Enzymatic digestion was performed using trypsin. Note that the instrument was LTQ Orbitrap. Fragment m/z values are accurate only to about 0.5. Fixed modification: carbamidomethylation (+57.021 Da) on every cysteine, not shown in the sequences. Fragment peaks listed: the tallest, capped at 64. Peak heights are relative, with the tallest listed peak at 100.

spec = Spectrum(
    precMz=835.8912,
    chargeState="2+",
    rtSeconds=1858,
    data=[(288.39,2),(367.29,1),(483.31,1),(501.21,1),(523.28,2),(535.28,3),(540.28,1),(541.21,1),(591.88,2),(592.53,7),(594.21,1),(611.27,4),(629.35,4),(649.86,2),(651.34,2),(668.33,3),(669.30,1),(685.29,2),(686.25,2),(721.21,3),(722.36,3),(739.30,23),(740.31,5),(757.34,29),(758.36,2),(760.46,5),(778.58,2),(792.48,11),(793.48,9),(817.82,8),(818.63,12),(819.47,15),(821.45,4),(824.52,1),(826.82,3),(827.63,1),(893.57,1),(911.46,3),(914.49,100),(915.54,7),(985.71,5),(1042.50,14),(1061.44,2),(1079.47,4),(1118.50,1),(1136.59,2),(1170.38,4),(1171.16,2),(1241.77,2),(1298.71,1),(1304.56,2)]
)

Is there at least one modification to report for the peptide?
Yes, the following: a heavy SILAC label on R19.

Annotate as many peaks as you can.
367.29: y3 +GER(+6.02) | 535.28: y5 +PA | 592.53: y6 +G | 760.46: y8 +PA | 914.49: y10 +PG | 985.71: y11 +A | 1042.50: y12 +G | 1241.77: y14 +AQ | 685.29: y16²⁺ +AG | 629.35: b7 | 757.34: b9 +GA | 911.46: b11 +PG | 1079.47: b13 +PA | 611.27: b7-H2O | 668.33: b8-H2O | 739.30: b9-H2O | 1061.44: b13-H2O | 758.36: b9 13C | 915.54: y10 13C

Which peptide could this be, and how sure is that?
DGEAGAQGAPGPAGPAGER(+6.02)
Match confidence: 99%

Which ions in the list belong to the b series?
b7, b9, b11 and b13.

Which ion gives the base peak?
m/z 914.49 = y10; the last 10 residues (PGPAGPAGER), charge 1+.